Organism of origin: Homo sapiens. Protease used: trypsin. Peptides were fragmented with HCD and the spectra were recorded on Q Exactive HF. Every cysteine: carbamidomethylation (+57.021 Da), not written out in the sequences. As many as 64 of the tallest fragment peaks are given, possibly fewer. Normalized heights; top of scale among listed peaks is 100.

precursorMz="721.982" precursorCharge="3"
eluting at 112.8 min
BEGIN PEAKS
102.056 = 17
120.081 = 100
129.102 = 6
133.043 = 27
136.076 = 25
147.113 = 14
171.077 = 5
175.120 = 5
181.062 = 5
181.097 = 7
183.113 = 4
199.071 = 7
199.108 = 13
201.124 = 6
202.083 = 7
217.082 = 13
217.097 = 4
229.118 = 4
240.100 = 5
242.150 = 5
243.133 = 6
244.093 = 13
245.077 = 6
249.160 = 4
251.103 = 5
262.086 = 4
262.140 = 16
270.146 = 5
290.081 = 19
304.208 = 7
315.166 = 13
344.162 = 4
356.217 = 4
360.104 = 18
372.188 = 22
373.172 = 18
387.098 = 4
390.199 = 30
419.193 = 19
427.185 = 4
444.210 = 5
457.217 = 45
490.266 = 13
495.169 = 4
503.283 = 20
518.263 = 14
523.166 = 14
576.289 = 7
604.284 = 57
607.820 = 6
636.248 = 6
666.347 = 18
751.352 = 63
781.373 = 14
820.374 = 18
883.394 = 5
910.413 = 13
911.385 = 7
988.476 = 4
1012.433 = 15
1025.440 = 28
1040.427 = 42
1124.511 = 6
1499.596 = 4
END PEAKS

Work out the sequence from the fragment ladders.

The neutral mass of the precursor (m/z 721.982, 3+) is 2162.924 Da.

The y-ion series, read from the C-terminus, with a start of 19.018 (water plus a proton):
y1 147.113: +128.095 = K
y2 262.140: +115.027 = D
y3 390.199: +128.059 = Q
y4 503.283: +113.084 = L/I
y5 666.347: +163.064 = Y
y6 781.373: +115.026 = D
y7 910.413: +129.040 = E
y8 1025.440: +115.027 = D
y9 1124.511: +99.071 = V
What remains between the final y ion and the whole peptide (MH+)? 1039.42 = residues not identified by this step

Reading from the N-terminal end, the b series starts at a proton (1.007):
b? 457.217: +456.210 = residues not identified by this step
b? 604.284: +147.067 = F
b? 751.352: +147.068 = F
b? 911.385: +160.033 = C(+57.02)
b? 1040.427: +129.042 = E

Result: <gap 456.210>FFCEVDEDYLQDK, incomplete where a mass is shown. L = Leu or Ile.

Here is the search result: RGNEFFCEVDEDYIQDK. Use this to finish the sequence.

RGNE accounts for the 456.210 gap (calc. 456.208).
The whole peptide comes to 2162.921 Da, against 2162.924 measured.

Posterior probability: 99%
Identified fragments: 120.081 F immonium; 751.352 b6; 604.284 b5; 457.217 b4; 1040.427 b8; 390.199 y3; 1025.440 y8; 133.043 C(cam) immonium; 136.076 Y immonium; 372.188 y3-H2O; 503.283 y4; 290.081 internal-CE; 373.172 y3-NH3; 666.347 y5; 360.104 internal-DED; 102.056 E immonium; 262.140 y2; 1012.433 a8; 781.373 y6; 147.113 y1; 523.166 internal-DEDY; 244.093 internal-NE; 910.413 y7; 217.082 internal-DE-CO; 576.289 a5; 911.385 b7; 1124.511 y9; 129.102 y1-H2O; 245.077 internal-DE; 201.124 internal-EV-CO; 883.394 a7; 242.150 internal-IQ; 229.118 internal-EV; 262.086 internal-CE-CO